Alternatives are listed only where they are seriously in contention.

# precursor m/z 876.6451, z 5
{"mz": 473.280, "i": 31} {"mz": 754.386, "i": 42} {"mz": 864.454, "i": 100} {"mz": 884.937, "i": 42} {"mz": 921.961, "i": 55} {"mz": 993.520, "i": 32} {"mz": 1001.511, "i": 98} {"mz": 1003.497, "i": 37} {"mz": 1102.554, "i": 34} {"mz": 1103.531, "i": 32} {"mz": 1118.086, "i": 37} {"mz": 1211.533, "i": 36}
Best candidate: TIGLKDSGIDKAEEYFHLENLYDIDNVALTHYIDNALR, possible, 60%
Fragment annotation:
- 473.28: y4
- 864.45: y7
- 1001.51: y8
- 1102.55: y9
- 921.96: y16^2
- 1003.50: y17^2

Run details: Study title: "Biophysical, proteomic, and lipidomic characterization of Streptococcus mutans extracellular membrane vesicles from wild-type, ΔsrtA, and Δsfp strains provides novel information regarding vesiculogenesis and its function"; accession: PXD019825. The material is from Streptococcus mutans serotype C. Cleaved with trypsin. Instrument = Q Exactive HF.